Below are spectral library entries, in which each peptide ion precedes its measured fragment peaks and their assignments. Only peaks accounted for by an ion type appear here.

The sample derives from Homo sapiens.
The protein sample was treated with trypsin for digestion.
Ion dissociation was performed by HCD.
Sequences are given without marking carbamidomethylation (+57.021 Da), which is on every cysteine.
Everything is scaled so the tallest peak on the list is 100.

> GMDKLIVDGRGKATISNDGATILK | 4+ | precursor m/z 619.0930
m/z 872.456: 100 b8
m/z 534.639: 88 y16+++
m/z 602.391: 85 y6
m/z 918.492: 62 y9
m/z 129.103: 51 y1-H2O
m/z 831.460: 48 y8
m/z 717.415: 47 y7
m/z 147.113: 38 y1
m/z 658.357: 32 b6
m/z 260.197: 29 y2
m/z 187.145: 29 y3++
m/z 545.278: 29 b5
m/z 130.087: 27 y1-NH3
m/z 215.140: 19 int(TI)
m/z 244.130: 17 int(DK)
m/z 161.075: 13 a2
m/z 757.428: 13 b7
m/z 527.267: 12 b5-H2O
m/z 304.098: 12 b3
m/z 474.332: 11 y4
m/z 614.844: 11 prec-NH3++++
m/z 373.283: 10 y3
m/z 202.083: 10 int(SN)
m/z 432.196: 10 b4
m/z 197.129: 10 int(TI-H2O)
m/z 545.369: 9 y5
m/z 199.182: 9 int(LI-CO)
m/z 900.484: 9 y9-H2O
m/z 901.475: 9 y9-NH3
m/z 814.440: 9 y8-NH3
m/z 189.070: 8 b2
m/z 762.435: 8 y22+++
m/z 624.665: 8 b18+++
m/z 778.446: 8 b15++
m/z 1042.047: 8 b21-H2O++
m/z 671.365: 7 b13++
m/z 200.141: 7 int(KA)
m/z 681.391: 7 y20+++
m/z 201.124: 4 int(IS)
m/z 242.188: 4 y2-H2O
m/z 630.369: 4 a6
m/z 227.177: 4 int(LI)
m/z 615.095: 4 prec-NH3++++ 13C
m/z 821.962: 3 b16++
m/z 712.894: 3 b14-H2O++
Reliability: very strong, 99%

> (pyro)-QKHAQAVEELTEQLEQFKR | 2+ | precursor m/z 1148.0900
m/z 1719.892: 100 y14
m/z 1549.775: 83 y12
m/z 175.119: 78 y1
m/z 359.182: 76 b3-H2O
m/z 448.229: 71 b4
m/z 1648.853: 65 y13
m/z 1178.624: 65 y9
m/z 746.395: 55 b7
m/z 1420.745: 54 y11
m/z 576.288: 54 b5
m/z 647.324: 46 b6
m/z 1291.700: 41 y10
m/z 209.103: 40 int(HA)
m/z 948.529: 37 y7
m/z 559.265: 35 b5-NH3
m/z 578.343: 33 y4
m/z 1847.937: 32 y15
m/z 1918.969: 31 y16
m/z 420.238: 28 a4
m/z 1139.584: 24 prec-NH3++
m/z 222.124: 22 b2-H2O
m/z 1004.482: 22 b9
m/z 1117.557: 14 b10
m/z 337.162: 14 int(HAQ)
m/z 707.388: 14 y5
m/z 630.304: 13 b6-NH3
m/z 875.432: 13 b8
m/z 1077.561: 13 y8
m/z 1028.532: 12 y17++
m/z 1830.942: 12 y15-NH3
m/z 450.285: 11 y3
m/z 1531.750: 11 y12-H2O
m/z 619.329: 11 a6
m/z 718.403: 10 a7
m/z 377.194: 9 b3
m/z 820.463: 9 y6
m/z 303.215: 9 y2
m/z 349.198: 9 a3
m/z 629.314: 7 b6-H2O
m/z 729.361: 7 b7-NH3
Reliability: very strong, 99%

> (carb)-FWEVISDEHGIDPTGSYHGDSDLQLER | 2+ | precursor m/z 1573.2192
m/z 1675.774: 100 y15 13C
m/z 506.203: 73 b3
m/z 1674.771: 60 y15
m/z 175.119: 47 y1
m/z 658.388: 33 y5
m/z 605.272: 31 b4
m/z 377.161: 31 b2
m/z 860.448: 29 y7
m/z 159.092: 27 Imm-W
m/z 423.199: 23 int(HGID)
m/z 1657.755: 19 y15-NH3
m/z 1032.497: 10 y9
m/z 1477.676: 10 y13 13C
m/z 415.198: 9 int(WEV)
m/z 1476.676: 9 y13
m/z 1471.652: 9 b12
m/z 1656.767: 8 y15-H2O
m/z 417.247: 7 y3
m/z 324.131: 7 int(EHG)
m/z 469.168: 6 int(SDEH)
m/z 1169.562: 6 y10
m/z 304.162: 6 y2
m/z 1243.540: 5 b10
m/z 1959.924: 5 y18
m/z 1332.622: 5 y11
m/z 837.890: 5 y15++
m/z 163.087: 5 a1
m/z 1187.523: 4 b9 13C
m/z 545.305: 4 y4
m/z 306.120: 4 int(EHG-H2O)
m/z 718.359: 4 b5
m/z 1186.515: 4 b9
m/z 1357.627: 4 b11 13C
m/z 478.208: 4 a3
m/z 1356.613: 3 b11
m/z 773.416: 3 y6
m/z 158.093: 3 y1-NH3
Reliability: very strong, 99%